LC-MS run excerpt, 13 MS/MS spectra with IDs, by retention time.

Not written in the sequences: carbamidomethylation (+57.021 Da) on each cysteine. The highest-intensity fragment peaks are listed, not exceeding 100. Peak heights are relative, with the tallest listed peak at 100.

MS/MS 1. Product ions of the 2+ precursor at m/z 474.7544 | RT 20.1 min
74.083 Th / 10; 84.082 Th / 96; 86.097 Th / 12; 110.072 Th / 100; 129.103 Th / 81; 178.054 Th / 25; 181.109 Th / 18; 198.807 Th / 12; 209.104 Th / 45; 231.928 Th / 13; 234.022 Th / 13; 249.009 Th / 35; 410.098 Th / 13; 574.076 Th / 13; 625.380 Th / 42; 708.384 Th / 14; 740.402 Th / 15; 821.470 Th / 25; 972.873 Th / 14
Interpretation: HADHVTIR
Est. probability: 90%
PTMs: none
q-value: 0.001
Peak labels: y5 = 625.380 | y6 = 740.402 | b2 = 209.104 | a2 = 181.109 | Imm-L/I = 86.097 | Imm-H = 110.072

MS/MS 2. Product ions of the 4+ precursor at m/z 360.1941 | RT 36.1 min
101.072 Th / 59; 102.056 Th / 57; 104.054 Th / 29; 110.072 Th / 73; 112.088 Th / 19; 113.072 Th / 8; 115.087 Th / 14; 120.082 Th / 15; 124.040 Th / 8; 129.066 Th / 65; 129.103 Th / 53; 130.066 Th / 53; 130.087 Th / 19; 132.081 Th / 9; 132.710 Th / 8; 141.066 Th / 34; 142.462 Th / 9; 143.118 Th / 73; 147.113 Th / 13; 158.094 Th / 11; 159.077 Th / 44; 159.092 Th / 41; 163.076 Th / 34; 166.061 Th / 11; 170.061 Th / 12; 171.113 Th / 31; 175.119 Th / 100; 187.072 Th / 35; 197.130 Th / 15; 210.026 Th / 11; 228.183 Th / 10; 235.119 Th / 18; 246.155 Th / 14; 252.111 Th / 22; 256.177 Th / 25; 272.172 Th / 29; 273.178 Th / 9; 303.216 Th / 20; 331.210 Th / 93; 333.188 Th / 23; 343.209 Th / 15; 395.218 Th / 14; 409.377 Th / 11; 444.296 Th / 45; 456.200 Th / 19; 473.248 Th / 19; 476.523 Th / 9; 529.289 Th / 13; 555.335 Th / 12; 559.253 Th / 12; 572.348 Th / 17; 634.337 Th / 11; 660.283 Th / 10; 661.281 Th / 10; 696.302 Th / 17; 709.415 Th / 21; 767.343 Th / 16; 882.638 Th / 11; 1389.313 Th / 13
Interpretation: VAGEDTRHQIGVR
Est. probability: 99%
PTMs: none
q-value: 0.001
Peak labels: y1 = 175.119 | y3 = 331.210 | y4 = 444.296 | y5 = 572.348 | y6 = 709.415 | y11^2 = 634.337 | b2 = 171.113 | y1-17 = 158.094 | y2-18 = 256.177 | y5-17 = 555.335 | a2 = 143.118 | TRH internal = 395.218 | Imm-Q = 101.072 | Imm-E = 102.056 | Imm-H = 110.072 | Imm-R-17 = 112.088

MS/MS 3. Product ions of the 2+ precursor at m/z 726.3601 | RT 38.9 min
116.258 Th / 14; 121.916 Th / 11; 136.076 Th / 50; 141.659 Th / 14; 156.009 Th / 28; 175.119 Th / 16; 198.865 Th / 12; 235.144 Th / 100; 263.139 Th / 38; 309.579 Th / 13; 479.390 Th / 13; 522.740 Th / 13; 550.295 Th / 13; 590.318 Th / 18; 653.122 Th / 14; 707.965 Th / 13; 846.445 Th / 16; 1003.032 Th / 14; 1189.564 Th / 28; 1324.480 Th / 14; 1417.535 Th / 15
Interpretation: YVEDVQQSAKER
Est. probability: 90%
PTMs: none
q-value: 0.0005
Peak labels: y1 = 175.119 | y5 = 590.318 | y7 = 846.445 | y10 = 1189.564 | b2 = 263.139 | a2 = 235.144 | Imm-Y = 136.076

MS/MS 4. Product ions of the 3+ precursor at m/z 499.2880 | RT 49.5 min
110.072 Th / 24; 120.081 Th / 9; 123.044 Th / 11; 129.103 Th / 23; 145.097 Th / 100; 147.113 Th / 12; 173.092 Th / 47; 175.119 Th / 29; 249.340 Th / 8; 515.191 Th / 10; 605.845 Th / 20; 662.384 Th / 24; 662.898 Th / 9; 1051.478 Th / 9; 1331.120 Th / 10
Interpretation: TALEFHKQPLRR
Est. probability: 90%
PTMs: none
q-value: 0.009
Peak labels: y1 = 175.119 | y9^2 = 605.845 | y10^2 = 662.384 | b2 = 173.092 | a2 = 145.097 | Imm-H = 110.072 | Imm-F = 120.081

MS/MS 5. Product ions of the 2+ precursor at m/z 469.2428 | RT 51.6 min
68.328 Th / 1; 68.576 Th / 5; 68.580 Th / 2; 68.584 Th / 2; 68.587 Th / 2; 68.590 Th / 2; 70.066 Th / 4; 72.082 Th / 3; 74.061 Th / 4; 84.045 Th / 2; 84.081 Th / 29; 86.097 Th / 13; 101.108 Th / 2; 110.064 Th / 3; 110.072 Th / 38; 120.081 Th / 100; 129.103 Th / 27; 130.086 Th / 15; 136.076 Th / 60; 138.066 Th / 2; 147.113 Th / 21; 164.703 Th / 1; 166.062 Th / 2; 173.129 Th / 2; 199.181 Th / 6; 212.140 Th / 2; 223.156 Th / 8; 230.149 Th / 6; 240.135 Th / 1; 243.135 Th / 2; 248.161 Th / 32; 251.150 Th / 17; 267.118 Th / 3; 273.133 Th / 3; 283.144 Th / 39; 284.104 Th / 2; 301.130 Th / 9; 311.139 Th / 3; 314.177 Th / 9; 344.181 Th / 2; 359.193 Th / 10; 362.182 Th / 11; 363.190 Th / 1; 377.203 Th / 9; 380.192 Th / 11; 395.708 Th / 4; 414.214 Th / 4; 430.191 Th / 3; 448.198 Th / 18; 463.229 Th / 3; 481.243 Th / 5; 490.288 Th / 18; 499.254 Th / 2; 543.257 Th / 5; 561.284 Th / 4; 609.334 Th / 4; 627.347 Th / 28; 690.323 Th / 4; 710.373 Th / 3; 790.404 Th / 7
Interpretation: FYHLETK
Est. probability: 99%
PTMs: none
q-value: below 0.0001
Peak labels: y1 = 147.113 | y2 = 248.161 | y3 = 377.203 | y4 = 490.288 | y5 = 627.347 | y5^2 = 314.177 | y6 = 790.404 | y6^2 = 395.708 | b2 = 311.139 | b3 = 448.198 | b4 = 561.284 | b5 = 690.323 | y1-18 = 129.103 | y1-17 = 130.086 | y2-18 = 230.149 | y3-18 = 359.193 | y5-18 = 609.334 | b3-18 = 430.191 | a2 = 283.144 | HL-28 internal = 223.156 | LE internal = 243.135 | HL internal = 251.150 | YH-28 internal = 273.133 | YH internal = 301.130 | LET internal = 344.181 | HLE-18 internal = 362.182 | HLE internal = 380.192 | YHL internal = 414.214 | HLET internal = 481.243 | YHLE internal = 543.257 | Imm-T = 74.061 | Imm-E-18 = 84.045 | Imm-K-17 = 84.081 | Imm-L/I = 86.097 | Imm-K = 101.108 | Imm-H = 110.072 | Imm-F = 120.081 | Imm-Y = 136.076

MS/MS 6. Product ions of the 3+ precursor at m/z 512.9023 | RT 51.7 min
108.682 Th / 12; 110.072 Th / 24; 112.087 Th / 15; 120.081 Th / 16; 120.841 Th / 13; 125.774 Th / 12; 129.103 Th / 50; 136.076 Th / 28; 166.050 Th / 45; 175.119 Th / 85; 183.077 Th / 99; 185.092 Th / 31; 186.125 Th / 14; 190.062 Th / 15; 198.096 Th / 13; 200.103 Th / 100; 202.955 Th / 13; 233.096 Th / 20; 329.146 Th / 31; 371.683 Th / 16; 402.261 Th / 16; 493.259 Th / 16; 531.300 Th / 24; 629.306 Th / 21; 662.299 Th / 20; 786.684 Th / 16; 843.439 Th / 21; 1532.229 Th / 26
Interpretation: AQEMGCTLDEARR
Est. probability: 90%
PTMs: only the fixed ones
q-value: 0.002
Peak labels: y1 = 175.119 | y3 = 402.261 | y4 = 531.300 | b2 = 200.103 | b3 = 329.146 | y5-17 = 629.306 | y7-17 = 843.439 | b2-17 = 183.077 | Imm-R-17 = 112.087

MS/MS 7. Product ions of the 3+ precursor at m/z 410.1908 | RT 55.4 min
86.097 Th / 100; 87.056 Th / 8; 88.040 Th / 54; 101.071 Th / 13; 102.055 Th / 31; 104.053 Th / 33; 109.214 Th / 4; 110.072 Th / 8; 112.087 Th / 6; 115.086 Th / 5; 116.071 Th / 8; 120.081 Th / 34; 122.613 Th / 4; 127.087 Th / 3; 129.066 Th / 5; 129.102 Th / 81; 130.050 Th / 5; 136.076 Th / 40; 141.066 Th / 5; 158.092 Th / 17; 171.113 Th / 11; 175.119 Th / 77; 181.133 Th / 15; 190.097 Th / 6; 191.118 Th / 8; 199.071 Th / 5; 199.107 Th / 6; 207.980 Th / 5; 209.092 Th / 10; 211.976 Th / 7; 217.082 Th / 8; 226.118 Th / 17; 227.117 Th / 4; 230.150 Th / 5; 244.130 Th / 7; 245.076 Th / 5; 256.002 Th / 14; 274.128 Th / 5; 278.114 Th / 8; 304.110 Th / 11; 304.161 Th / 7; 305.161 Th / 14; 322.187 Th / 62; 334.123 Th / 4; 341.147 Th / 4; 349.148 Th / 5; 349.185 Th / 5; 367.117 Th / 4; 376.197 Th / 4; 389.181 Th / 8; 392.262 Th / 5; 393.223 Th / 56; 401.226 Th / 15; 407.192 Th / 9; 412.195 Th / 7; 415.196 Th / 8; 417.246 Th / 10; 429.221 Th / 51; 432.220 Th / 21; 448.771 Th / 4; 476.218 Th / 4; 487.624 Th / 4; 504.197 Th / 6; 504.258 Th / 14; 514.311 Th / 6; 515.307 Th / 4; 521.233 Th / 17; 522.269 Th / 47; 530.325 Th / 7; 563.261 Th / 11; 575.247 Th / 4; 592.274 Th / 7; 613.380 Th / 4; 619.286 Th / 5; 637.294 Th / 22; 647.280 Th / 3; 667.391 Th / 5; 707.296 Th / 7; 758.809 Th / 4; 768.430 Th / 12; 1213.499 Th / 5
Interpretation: DKYNADEAFR
Est. probability: 98%
PTMs: none
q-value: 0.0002
Peak labels: y1 = 175.119 | y2 = 322.187 | y3 = 393.223 | y4 = 522.269 | y5 = 637.294 | b2 = 244.130 | b3 = 407.192 | b4 = 521.233 | b5 = 592.274 | b6 = 707.296 | y1-17 = 158.092 | y2-17 = 305.161 | y3-17 = 376.197 | y4-18 = 504.258 | y5-18 = 619.286 | b2-18 = 226.118 | b3-18 = 389.181 | b5-17 = 575.247 | a1 = 88.040 | DE-28 internal = 217.082 | DE internal = 245.076 | YN internal = 278.114 | YNA internal = 349.148 | Imm-N = 87.056 | Imm-E = 102.055 | Imm-R-17 = 112.087 | Imm-F = 120.081 | Imm-Y = 136.076
Another precursor seems to contribute: RSQGLPTKTHLLER [z=4] - y2 = 304.161 | y3 = 417.246 | b4 = 429.221 | y4 = 530.325 | y5 = 667.391

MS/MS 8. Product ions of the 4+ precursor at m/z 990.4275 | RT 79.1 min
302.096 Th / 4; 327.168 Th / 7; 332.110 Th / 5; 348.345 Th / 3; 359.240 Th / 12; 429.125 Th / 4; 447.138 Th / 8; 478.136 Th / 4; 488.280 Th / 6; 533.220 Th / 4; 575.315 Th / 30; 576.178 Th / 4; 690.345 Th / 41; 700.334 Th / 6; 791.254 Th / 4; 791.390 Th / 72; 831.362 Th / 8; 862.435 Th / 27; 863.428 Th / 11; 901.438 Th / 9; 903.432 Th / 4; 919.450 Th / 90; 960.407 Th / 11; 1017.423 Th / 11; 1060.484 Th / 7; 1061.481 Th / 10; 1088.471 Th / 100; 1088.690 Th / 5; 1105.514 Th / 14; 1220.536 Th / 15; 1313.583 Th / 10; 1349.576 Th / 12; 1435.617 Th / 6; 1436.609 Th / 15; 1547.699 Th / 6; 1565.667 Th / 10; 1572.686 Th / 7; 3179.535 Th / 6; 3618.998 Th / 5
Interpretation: VREGEEMEGAPQTSATTSETSGSAESEDDAGATDSEIAR
Est. probability: 99%
PTMs: none
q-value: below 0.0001
Peak labels: y3 = 359.240 | y4 = 488.280 | y5 = 575.315 | y6 = 690.345 | y7 = 791.390 | y8 = 862.435 | y9 = 919.450 | y11 = 1105.514 | y12 = 1220.536 | y13 = 1349.576 | y14 = 1436.609 | y15 = 1565.667 | b6 = 700.334 | b7 = 831.362 | b8 = 960.407 | b9 = 1017.423 | b10 = 1088.471 | b12 = 1313.583 | b15 = 1572.686 | y9-18 = 901.438 | DDA internal = 302.096 | PQT internal = 327.168 | SED internal = 332.110 | SEDD internal = 447.138

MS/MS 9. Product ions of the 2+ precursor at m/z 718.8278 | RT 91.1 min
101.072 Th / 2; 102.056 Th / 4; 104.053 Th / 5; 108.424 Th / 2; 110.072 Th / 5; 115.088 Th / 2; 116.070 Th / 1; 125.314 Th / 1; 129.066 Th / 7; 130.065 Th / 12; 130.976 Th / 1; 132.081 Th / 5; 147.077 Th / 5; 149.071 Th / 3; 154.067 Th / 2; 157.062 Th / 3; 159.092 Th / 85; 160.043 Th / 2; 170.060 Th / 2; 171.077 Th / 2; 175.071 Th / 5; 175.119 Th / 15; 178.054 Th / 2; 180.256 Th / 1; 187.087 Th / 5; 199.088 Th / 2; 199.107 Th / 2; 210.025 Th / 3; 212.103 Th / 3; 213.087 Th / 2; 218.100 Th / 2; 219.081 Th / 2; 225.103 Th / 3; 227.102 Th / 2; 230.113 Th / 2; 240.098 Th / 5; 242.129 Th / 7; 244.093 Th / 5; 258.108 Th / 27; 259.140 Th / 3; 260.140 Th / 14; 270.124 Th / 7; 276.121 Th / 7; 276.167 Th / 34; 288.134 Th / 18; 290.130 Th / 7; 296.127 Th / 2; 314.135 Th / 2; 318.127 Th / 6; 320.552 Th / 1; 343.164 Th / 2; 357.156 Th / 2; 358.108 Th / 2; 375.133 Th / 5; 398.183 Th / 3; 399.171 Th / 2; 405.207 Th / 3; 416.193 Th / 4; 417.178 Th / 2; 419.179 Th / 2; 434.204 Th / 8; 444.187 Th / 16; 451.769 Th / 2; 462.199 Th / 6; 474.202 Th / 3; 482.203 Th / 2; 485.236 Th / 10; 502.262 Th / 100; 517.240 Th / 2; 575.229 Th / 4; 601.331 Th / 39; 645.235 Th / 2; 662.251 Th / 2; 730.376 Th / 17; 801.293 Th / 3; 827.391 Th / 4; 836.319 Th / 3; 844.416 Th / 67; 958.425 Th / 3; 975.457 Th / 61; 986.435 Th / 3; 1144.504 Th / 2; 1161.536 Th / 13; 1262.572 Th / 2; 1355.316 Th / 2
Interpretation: SSTWMNEVPETR
Est. probability: 99%
PTMs: none
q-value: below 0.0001
Peak labels: y1 = 175.119 | y2 = 276.167 | y3 = 405.207 | y4 = 502.262 | y5 = 601.331 | y6 = 730.376 | y7 = 844.416 | y8 = 975.457 | y9 = 1161.536 | b2 = 175.071 | b3 = 276.121 | b4 = 462.199 | b7 = 836.319 | y2-17 = 259.140 | y4-17 = 485.236 | y7-17 = 827.391 | y8-17 = 958.425 | y9-17 = 1144.504 | b2-18 = 157.062 | b3-18 = 258.108 | b4-18 = 444.187 | b5-18 = 575.229 | a2 = 147.077 | a4 = 434.204 | PE-28 internal = 199.107 | PE internal = 227.102 | NE internal = 244.093 | TW-28 internal = 260.140 | TW-18 internal = 270.124 | TW internal = 288.134 | WM-28 internal = 290.130 | WM internal = 318.127 | NEV internal = 343.164 | MNE internal = 375.133 | MNEV internal = 474.202 | Imm-E = 102.056 | Imm-M = 104.053 | Imm-W = 159.092

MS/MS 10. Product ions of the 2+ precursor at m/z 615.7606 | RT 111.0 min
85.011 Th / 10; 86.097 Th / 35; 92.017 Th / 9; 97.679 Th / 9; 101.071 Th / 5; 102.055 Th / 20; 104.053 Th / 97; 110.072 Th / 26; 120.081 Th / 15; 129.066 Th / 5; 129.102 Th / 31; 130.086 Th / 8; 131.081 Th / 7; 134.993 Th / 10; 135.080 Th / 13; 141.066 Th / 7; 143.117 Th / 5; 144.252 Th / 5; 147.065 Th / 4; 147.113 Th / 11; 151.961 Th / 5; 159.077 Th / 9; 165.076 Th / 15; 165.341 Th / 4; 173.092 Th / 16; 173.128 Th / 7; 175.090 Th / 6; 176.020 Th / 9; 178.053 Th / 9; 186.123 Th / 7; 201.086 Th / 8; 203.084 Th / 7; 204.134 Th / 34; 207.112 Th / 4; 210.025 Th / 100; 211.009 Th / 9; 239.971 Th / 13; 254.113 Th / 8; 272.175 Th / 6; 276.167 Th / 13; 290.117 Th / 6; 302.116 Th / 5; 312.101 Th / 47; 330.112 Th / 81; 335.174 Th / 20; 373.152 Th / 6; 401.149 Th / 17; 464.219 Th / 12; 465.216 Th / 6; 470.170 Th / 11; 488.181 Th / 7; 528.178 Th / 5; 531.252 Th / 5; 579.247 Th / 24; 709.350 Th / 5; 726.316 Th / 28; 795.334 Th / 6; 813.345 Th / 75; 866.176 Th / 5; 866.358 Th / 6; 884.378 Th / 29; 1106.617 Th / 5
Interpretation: QSMASFDEMGK
Est. probability: 99%
PTMs: none
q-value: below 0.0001
Peak labels: y1 = 147.113 | y2 = 204.134 | y3 = 335.174 | y4 = 464.219 | y5 = 579.247 | y6 = 726.316 | y7 = 813.345 | y8 = 884.378 | y1-18 = 129.102 | y1-17 = 130.086 | y2-18 = 186.123 | y7-18 = 795.334 | y8-18 = 866.358 | b3-17 = 330.112 | b4-17 = 401.149 | b5-17 = 488.181 | a1 = 101.071 | AS-28 internal = 131.081 | AS-18 internal = 141.066 | AS internal = 159.077 | MA-28 internal = 175.090 | MA internal = 203.084 | SMA internal = 290.117 | Imm-E = 102.055 | Imm-M = 104.053 | Imm-F = 120.081

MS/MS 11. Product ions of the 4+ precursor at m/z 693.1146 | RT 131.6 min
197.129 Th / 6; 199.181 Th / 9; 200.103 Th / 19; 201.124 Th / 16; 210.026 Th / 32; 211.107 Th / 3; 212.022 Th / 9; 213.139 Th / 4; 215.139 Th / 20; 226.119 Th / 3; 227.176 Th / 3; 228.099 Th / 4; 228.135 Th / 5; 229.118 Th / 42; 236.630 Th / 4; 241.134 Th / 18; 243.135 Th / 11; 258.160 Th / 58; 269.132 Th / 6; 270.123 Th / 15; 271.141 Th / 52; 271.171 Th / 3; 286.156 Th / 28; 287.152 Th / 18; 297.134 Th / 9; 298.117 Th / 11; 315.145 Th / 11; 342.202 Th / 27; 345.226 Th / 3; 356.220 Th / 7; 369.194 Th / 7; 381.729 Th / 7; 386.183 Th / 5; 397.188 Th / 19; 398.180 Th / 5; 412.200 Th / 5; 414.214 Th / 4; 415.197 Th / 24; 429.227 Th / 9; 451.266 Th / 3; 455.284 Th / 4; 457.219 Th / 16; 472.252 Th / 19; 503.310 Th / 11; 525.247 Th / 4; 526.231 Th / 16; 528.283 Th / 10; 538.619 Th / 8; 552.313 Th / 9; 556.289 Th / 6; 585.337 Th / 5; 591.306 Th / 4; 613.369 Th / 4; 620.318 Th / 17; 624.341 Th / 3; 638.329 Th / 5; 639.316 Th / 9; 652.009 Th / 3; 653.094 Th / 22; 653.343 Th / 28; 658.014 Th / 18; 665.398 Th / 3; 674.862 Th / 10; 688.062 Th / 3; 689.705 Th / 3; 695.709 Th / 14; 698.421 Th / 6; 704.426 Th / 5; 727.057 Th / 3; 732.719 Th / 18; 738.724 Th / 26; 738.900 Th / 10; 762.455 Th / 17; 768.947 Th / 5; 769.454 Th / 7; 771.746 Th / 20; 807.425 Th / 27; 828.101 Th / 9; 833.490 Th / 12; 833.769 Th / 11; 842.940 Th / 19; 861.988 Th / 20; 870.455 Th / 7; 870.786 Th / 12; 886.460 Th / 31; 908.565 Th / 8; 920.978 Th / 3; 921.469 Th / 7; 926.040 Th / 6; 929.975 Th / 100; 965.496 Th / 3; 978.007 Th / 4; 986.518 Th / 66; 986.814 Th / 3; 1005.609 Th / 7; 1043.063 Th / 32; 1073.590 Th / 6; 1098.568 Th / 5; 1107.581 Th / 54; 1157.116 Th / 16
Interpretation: AAQWVELLSSAHQTREEAPLTYLR
Est. probability: 99%
PTMs: none
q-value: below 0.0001
Peak labels: y3 = 451.266 | y4 = 552.313 | y5 = 665.398 | y6 = 762.455 | y6^2 = 381.729 | y7 = 833.490 | y10^2 = 624.341 | y11^2 = 674.862 | y12^2 = 738.900 | y13^2 = 807.425 | y13^3 = 538.619 | y14^2 = 842.940 | y15^2 = 886.460 | y15^3 = 591.306 | y16^2 = 929.975 | y16^3 = 620.318 | y17^2 = 986.518 | y17^3 = 658.014 | y18^2 = 1043.063 | y18^3 = 695.709 | y19^2 = 1107.581 | y19^3 = 738.724 | y20^2 = 1157.116 | y20^3 = 771.746 | y21^3 = 833.769 | b3 = 271.141 | b4 = 457.219 | b5 = 556.289 | y16-18^2 = 920.978 | y16-17^2 = 921.469 | y17-17^2 = 978.007 | y19-18^2 = 1098.568 | b12-18^2 = 638.329 | a4 = 429.227 | LT-18 internal = 197.129 | LL-28 internal = 199.181 | AQ internal = 200.103 | LS internal = 201.124 | VE-18 internal = 211.107 | LT internal = 215.139 | LL internal = 227.176 | VE internal = 229.118 | EL internal = 243.135 | WV-28 internal = 258.160 | WV internal = 286.156 | QW-28 internal = 287.152 | QW internal = 315.145 | VEL internal = 342.202 | ELL internal = 356.220 | AQW internal = 386.183 | WVE-18 internal = 397.188 | QWV internal = 414.214 | WVE internal = 415.197 | VELL internal = 455.284 | WVEL internal = 528.283

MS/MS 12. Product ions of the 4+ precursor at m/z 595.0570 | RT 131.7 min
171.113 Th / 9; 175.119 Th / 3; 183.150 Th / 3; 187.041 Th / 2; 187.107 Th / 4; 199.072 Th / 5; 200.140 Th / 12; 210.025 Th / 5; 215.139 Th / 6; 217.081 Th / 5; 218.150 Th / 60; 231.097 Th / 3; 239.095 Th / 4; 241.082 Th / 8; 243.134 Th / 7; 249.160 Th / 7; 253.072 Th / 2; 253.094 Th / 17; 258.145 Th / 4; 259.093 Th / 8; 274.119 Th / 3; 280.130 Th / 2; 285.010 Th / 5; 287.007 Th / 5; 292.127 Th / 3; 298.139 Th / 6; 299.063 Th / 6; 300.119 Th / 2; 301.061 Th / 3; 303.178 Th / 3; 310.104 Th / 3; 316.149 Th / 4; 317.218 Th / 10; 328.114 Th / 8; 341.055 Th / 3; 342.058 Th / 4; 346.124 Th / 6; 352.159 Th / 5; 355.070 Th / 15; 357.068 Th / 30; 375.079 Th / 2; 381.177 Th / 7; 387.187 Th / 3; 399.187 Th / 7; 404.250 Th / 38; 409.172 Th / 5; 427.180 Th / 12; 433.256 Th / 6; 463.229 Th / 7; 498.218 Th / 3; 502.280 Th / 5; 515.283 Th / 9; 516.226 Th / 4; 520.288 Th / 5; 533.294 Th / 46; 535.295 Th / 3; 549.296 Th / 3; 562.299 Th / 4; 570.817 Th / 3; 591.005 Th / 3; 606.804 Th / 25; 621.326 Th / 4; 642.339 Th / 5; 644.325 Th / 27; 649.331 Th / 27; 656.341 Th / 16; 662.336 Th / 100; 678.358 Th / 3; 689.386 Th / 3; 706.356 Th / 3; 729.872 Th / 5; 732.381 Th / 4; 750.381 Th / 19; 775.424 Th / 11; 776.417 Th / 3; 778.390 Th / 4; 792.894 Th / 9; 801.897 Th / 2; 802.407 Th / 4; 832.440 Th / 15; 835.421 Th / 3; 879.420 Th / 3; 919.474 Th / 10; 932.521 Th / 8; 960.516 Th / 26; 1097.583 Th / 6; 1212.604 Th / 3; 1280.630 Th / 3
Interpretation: RLYSETPLHDVFSGLEESVAK
Est. probability: 99%
PTMs: none
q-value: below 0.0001
Peak labels: y2 = 218.150 | y3 = 317.218 | y4 = 404.250 | y5 = 533.294 | y6 = 662.336 | y7 = 775.424 | y8 = 832.440 | y9 = 919.474 | y12 = 1280.630 | b3 = 433.256 | b4 = 520.288 | b5 = 649.331 | b6 = 750.381 | b8 = 960.516 | b9 = 1097.583 | b9^2 = 549.296 | b10 = 1212.604 | b10^2 = 606.804 | b11^2 = 656.341 | b12^2 = 729.872 | b14^2 = 801.897 | y2-18 = 200.140 | y5-18 = 515.283 | y5-18^2 = 258.145 | y6-18 = 644.325 | b4-18 = 502.280 | b14-18^2 = 792.894 | a8 = 932.521 | GL internal = 171.113 | SV internal = 187.107 | SE-18 internal = 199.072 | LE-28 internal = 215.139 | SE internal = 217.081 | ET internal = 231.097 | EE-18 internal = 241.082 | LE internal = 243.134 | HD internal = 253.094 | EE internal = 259.093 | FSG-18 internal = 274.119 | FSG internal = 292.127 | ESV-18 internal = 298.139 | ESV internal = 316.149 | EES-18 internal = 328.114 | EES internal = 346.124 | HDV internal = 352.159 | SGLE internal = 387.187 | PLHD internal = 463.229 | PLHDV internal = 562.299

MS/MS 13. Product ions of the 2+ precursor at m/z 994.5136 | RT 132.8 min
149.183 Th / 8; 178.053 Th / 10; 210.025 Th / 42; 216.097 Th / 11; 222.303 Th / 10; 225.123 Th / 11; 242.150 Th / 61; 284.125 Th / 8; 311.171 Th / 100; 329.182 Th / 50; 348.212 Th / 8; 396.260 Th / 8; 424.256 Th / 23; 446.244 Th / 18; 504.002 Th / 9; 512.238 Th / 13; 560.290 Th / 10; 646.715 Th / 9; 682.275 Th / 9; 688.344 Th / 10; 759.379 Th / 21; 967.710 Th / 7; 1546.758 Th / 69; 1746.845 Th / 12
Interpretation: IQSIPDAVEYIAQNPMAK
Est. probability: 90%
PTMs: none
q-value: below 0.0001
Peak labels: y4 = 446.244 | y5 = 560.290 | y6 = 688.344 | y7 = 759.379 | y14 = 1546.758 | b2 = 242.150 | b3 = 329.182 | b2-17 = 225.123 | b3-18 = 311.171 | b4-18 = 424.256 | QS internal = 216.097 | PDA internal = 284.125 | PDAVE internal = 512.238

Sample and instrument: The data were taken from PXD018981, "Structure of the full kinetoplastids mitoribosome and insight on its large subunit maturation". The study covers Leishmania tarentolae and Trypanosoma cruzi cruzi. The digesting enzyme was trypsin. MS/MS acquired on Q Exactive.